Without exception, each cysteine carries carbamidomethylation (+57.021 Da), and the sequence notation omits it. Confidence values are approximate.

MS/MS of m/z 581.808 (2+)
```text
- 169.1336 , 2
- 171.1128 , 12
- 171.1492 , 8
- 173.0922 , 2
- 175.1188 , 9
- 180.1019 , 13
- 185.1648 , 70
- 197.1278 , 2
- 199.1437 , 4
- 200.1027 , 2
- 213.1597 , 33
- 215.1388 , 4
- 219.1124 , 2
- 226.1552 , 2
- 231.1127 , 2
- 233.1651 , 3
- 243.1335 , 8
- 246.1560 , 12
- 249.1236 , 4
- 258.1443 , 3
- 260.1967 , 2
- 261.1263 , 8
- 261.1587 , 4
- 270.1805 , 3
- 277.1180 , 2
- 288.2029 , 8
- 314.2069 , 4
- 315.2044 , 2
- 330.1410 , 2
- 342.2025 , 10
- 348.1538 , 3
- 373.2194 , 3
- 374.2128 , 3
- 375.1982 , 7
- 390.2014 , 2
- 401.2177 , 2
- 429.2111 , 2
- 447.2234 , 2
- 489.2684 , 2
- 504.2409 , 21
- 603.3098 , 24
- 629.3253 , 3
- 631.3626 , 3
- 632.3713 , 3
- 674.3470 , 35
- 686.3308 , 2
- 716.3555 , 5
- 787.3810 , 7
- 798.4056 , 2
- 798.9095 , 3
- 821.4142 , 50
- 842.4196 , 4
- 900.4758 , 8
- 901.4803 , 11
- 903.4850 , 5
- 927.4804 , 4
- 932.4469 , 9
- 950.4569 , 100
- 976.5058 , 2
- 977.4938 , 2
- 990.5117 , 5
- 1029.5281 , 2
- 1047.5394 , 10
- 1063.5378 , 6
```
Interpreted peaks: 171.1128 (int(AV)), 175.1188 (y1), 185.1648 (a2), 213.1597 (b2), 215.1388 (int(IE-28)), 219.1124 (int(FA)), 243.1335 (int(IE)), 246.1560 (y2), 249.1236 (int(EF-28)), 277.1180 (int(EF)), 314.2069 (a3), 342.2025 (b3), 348.1538 (int(EFA)), 375.1982 (y3), 390.2014 (int(IEF)), 447.2234 (int(EFAV)), 489.2684 (b4), 504.2409 (y4), 603.3098 (y5), 674.3470 (y6), 821.4142 (y7), 932.4469 (y8-18), 950.4569 (y8), 1063.5378 (y9)
Possible identities: {"VIEFAVEEAR": "confident"}
Mods: none
Molecular formula: C52H83N13O17
Monoisotopic mass: 1161.6030 Da
Matched intensity: 73%
Backbone bonds with an ion: 9 of 9
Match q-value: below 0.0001
Protein: ATP-dependent Clp protease (clpC, O67325)
Species: Aquifex aeolicus
Residues whose order the peaks leave open: none

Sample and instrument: Source species: Aquifex aeolicus. Conditions of this sample: strain: VF5; material: cells; medium: SME mineral medium with thiosulfate under H2/CO2; time: late exponential phase; extract: total protein extract (5% SDS), S-Trap digestion. Protein digestion was performed with trypsin. The spectra come from Q Exactive, and fragmentation was by HCD.